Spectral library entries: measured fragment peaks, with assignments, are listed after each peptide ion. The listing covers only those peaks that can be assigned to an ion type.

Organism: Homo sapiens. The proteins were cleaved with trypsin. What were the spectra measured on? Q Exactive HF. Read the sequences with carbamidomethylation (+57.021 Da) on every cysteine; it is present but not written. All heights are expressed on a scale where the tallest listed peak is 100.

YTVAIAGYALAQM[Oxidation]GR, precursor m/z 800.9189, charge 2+
  136.076/30% imm Y
  175.119/27% y1
  247.108/6% b2-H2O
  272.162/8% internal-TVA
  284.197/43% internal-VAI
  507.237/8% y4
  514.276/11% y5-CH4SO
  575.291/100% y11-NH3^2
  578.273/18% y5
  691.356/14% y6
  698.400/10% y7-CH4SO
  762.394/18% y7
  861.458/10% y8-CH4SO
  918.482/42% y9-CH4SO
  925.453/13% y8
  982.478/46% y9
  989.517/44% y10-CH4SO
  1053.517/46% y10
  1102.607/16% y11-CH4SO
  1166.606/19% y11
  1173.639/15% y12-CH4SO
  1237.631/14% y12
How sure: good, 90%

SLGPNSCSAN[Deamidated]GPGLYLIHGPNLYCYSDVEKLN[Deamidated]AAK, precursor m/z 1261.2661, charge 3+
  269.124/12% internal-GPN
  289.185/13% y3
  356.154/8% internal-GPNS
  404.214/8% y4
  452.216/8% b5-NH3
  517.296/9% y5
  539.249/9% b6-NH3
  645.396/8% y6
  857.338/8% b9-NH3
  873.508/19% y8
  943.458/8% y16^2
  971.491/8% y9-NH3
  971.967/22% y17^2
  989.387/20% b10
  1040.495/36% y18^2
  1075.574/10% y10
  1097.036/14% y19^2
  1153.586/13% y20^2
  1175.553/18% y32^3
  1194.556/32% y33^3
  1235.111/16% y21^2
  1238.628/16% y11
  1255.257/8% precursor-H2O^3
  1368.685/34% y24^2
  1388.689/15% y25-NH3^2
  1397.198/100% y25^2
  1445.696/10% y26-H2O^2
  1454.709/60% y26^2
  1490.233/20% y27^2
  1533.742/34% y28^2
  1561.730/17% y13
  1613.754/17% y29^2
  1657.271/19% y30^2
  1885.889/18% y16
  1942.924/34% y17
  2079.987/18% y18
How sure: good, 90%

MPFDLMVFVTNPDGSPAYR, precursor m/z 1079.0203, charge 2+
  175.119/25% y1
  360.154/40% internal-PFD
  473.238/30% internal-PFDL
  491.194/27% b4
  604.276/38% b5
  650.326/46% y6
  703.344/21% y13-NH3^2
  735.320/26% b6
  862.407/42% y8
  976.447/33% y9
  1176.569/48% y11
  1323.629/100% y12
  1422.683/56% y13
  1553.728/34% y14
How sure: good, 90%

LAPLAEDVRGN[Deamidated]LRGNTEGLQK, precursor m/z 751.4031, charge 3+
  157.133/26% a2
  183.150/8% internal-PL-CO
  185.129/16% b2
  211.145/6% internal-PL
  257.162/7% y2-H2O
  258.144/15% y2-NH3
  275.173/7% y2
  445.279/5% y4
  549.799/3% y10-NH3^2
  558.311/100% y10^2
  607.311/6% y11-NH3^2
  690.030/56% y19^3
  713.714/6% y20^3
  745.737/3% precursor-NH3^3
  771.919/17% y14^2
  893.959/6% y16^2
  904.467/5% b17^2
  929.482/12% y17^2
  932.975/3% b18^2
  933.481/5% b18^2 M+1
  986.027/8% y18^2
  989.525/13% b19^2
  1025.536/7% y19-H2O^2
  1034.542/60% y19^2
  1053.557/15% b20^2
  1070.062/10% y20^2
  1115.635/6% y10
  1137.589/56% b11
How sure: firm, 99%